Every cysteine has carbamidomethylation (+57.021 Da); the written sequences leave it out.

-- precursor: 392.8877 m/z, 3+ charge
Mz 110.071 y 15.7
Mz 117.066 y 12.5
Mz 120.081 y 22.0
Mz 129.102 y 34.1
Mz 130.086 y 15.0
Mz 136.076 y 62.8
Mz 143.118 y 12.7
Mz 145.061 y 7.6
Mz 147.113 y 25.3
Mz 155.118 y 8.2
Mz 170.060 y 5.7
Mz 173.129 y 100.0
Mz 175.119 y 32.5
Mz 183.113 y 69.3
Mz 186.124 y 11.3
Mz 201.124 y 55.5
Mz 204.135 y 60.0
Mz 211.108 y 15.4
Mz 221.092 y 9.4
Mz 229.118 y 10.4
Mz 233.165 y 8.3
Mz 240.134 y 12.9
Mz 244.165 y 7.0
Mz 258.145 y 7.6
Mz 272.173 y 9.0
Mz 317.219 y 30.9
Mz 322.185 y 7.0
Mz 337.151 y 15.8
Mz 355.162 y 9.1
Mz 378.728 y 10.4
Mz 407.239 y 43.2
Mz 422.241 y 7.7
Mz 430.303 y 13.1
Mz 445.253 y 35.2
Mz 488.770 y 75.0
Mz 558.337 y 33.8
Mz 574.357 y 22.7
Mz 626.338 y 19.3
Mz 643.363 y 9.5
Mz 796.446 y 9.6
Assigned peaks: 175.12 = y1 +R, 272.17 = y2 +P, 643.36 = y6, 322.19 = y6(2+), 378.73 = y7(2+) +L, 407.24 = y8(2+) +G, 488.77 = y9(2+) +Y, 201.12 = b2 +SL, 626.34 = y6-NH3, 796.45 = y8-NH3, 183.11 = b2-H2O, 173.13 = a2, 221.09 = int YG, 136.08 = Y immonium
Putative peptide: SLYGLGASRPR
How sure: 99%
PTMs: none | Molecular formula: C51H85N17O15 | Explained intensity: 53% | Backbone bonds with an ion: 6 of 10 | Cleavage: one end was not made by the enzyme

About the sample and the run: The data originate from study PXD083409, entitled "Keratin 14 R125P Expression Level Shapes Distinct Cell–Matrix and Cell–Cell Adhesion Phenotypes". Sample organism: Homo sapiens. Recorded for this sample: material: integrin adhesion complexes from keratinocytes; time: 72 h culture; extract: DTBP-crosslinked integrin adhesion complex isolation, in-gel trypsin digestion. Proteolytic enzyme: trypsin. Instrument of acquisition: Q Exactive HF.